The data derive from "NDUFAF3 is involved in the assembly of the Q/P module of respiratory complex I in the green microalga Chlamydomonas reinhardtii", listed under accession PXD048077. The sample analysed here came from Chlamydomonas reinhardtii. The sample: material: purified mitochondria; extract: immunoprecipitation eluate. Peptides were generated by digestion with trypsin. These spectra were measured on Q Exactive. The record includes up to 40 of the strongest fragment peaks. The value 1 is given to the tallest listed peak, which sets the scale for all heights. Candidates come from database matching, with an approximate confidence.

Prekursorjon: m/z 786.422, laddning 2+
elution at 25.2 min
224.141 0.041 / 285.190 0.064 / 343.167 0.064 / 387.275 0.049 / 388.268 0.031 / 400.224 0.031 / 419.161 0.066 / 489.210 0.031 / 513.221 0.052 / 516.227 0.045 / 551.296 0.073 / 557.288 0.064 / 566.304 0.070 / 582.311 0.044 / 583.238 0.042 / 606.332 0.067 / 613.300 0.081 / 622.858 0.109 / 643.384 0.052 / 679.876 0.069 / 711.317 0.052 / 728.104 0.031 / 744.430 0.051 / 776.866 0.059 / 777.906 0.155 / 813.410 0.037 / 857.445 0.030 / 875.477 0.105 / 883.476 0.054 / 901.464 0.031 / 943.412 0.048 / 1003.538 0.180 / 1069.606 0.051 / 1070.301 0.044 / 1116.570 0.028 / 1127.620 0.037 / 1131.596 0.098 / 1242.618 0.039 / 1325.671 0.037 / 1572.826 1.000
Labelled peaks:
y8: 1003.538
precursor-NH3²⁺: 777.906
y7: 875.477
y9: 1131.596
b6-H2O: 551.296
y9²⁺: 566.304
y11²⁺: 679.876
y9-H2O²⁺: 557.288
y5: 643.384
y6: 744.430
y3: 387.275
int. QQQM: 516.227
y10-NH3: 1242.618
int. QQMT: 489.210
Hits:
1. AAAVQQQMTQQLVR (0.99)
Molecular formula: C65H114N22O21S; Calculated mass: 1570.8250 Da; Intensity explained: 33%; Cleavages seen: 7 of 13; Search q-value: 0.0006; Taxon: Chlamydomonas reinhardtii; Precursor neutral mass: 1570.829 Da; Stretches of unproven order: V4-Q5, L12-R14